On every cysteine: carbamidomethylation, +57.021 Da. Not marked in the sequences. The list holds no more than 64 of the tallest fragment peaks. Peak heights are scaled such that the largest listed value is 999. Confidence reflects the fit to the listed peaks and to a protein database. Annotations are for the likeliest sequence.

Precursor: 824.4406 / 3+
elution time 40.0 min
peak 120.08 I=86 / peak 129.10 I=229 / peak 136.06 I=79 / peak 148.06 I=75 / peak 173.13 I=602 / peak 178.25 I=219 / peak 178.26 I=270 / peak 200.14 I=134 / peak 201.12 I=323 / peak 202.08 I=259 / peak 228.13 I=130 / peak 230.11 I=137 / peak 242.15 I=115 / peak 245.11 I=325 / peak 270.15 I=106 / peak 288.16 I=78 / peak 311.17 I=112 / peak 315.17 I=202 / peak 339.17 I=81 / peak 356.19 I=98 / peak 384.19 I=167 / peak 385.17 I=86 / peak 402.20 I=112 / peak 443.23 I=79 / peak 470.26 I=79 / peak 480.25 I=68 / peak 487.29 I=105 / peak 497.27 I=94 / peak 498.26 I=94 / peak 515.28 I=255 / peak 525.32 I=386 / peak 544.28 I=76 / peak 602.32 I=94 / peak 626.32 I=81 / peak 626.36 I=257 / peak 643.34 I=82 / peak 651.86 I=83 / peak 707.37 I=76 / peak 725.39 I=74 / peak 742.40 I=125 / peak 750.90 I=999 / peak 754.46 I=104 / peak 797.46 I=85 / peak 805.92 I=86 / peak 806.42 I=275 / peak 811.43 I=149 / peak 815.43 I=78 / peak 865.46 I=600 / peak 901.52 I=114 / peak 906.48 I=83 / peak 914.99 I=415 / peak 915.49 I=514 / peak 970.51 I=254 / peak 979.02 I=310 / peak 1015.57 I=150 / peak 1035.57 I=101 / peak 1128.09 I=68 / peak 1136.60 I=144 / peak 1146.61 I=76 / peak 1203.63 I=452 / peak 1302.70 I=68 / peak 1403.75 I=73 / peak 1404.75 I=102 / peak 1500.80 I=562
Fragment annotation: 120.08 is immonium F, 173.13 is a2, 200.14 is internal-NL-CO, 201.12 is b2, 202.08 is internal-SN, 228.13 is internal-NL, 230.11 is internal-TQ, 242.15 is internal-LQ, 270.15 is b3-H2O, 288.16 is b3, 315.17 is internal-LSN, 356.19 is internal-NLQ, 384.19 is b4-H2O, 385.17 is b4-NH3, 402.20 is b4, 443.23 is internal-SNLQ, 487.29 is a5, 497.27 is b5-H2O, 498.26 is b5-NH3, 515.28 is b5, 525.32 is y5, 602.32 is y11++, 626.32 is b6-NH3, 626.36 is y6, 643.34 is b6, 651.86 is y12++, 725.39 is b7-NH3, 750.90 is y14++, 754.46 is y7, 805.92 is y15-H2O++, 806.42 is y15-NH3++, 865.46 is y16++, 901.52 is y8, 906.48 is y17-NH3++, 914.99 is y17++, 915.49 is y17++ isotope, 970.51 is y18-NH3++, 979.02 is y18++, 1015.57 is y9, 1035.57 is y19++, 1146.61 is y10, 1203.63 is y11, 1302.70 is y12, 1403.75 is y13, 1404.75 is y13 isotope, 1500.80 is y14
Putative peptide: SLSNLQVTQPTVGMNFKTPRGPV (prob. 99%)
Mods: none | Formula: C108H179N31O33S | Calculated monoisotopic mass: 2470.3002 Da | Mass error: -0.1 ppm | Explained intensity: 81% | Backbone bonds with an ion: 16 of 22 | Protein match: Small ribosomal subunit protein eS17 (RPS17, P08708) | Specificity: one end was not made by the enzyme | Residues the ladder does not order: S1-L2, T8-Q9, P19-V23

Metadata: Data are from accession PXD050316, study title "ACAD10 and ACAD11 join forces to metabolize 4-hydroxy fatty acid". The sample originates from Homo sapiens. Sample details: material: cell lysate affinity pull-down; extract: anti-HA pull-down. Cleavage enzyme: Glu-C. Tandem mass spectra were obtained on Orbitrap Fusion Lumos by means of HCD fragmentation.